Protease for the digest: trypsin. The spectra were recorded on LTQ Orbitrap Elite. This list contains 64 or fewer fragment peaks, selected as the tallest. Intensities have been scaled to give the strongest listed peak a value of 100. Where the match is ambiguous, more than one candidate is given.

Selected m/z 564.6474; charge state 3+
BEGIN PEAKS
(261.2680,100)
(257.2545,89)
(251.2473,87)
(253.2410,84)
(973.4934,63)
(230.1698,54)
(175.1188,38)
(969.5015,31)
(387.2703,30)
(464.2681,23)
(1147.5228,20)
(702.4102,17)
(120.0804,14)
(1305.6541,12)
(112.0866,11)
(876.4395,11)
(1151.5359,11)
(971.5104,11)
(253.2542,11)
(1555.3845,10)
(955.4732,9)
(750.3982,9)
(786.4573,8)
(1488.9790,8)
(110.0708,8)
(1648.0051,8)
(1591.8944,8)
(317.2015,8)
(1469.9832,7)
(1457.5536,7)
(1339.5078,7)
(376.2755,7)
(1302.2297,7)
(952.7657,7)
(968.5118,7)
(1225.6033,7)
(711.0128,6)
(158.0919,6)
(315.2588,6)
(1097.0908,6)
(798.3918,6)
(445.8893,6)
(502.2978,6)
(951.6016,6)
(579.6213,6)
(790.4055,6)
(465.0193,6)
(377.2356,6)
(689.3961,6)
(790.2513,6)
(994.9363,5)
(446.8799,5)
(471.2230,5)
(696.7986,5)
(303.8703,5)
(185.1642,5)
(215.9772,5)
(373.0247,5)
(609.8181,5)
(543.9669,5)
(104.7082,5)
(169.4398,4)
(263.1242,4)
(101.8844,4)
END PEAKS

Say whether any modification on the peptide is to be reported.
Yes, report a TMT 6/10/11-plex tag on the N-terminus.

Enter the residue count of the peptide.
Number of residues: 13.

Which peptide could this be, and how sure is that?
[+229.1629]-SFVRPSGTEDIVR (almost certain)

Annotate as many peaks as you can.
973.4934 (y9) | 230.1698 (whole tag) | 175.1188 (y1) | 387.2703 (y3) | 464.2681 (b2) | 702.4102 (b4-NH3) | 120.0804 (imm F) | 1305.6541 (b10) | 112.0866 (imm R-NH3) | 876.4395 (y8) | 955.4732 (y9-H2O) | 750.3982 (b12-H2O^2+) | 317.2015 (b1) | 158.0919 (y1-NH3) | 502.2978 (y4)

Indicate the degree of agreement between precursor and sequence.
From the calculated m/z, 564.6475, an error of -0.1 ppm follows.

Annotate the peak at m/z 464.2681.
m/z 464.2681 is labelled b2, which refers to the first 2 residues (SF), charge 1+.

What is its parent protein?
Phosphoacetylglucosamine mutase (MGAL_10B002635, A0A8B6DE11), residues 545 to 557.

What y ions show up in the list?
y1, y3, y4, y8 and y9.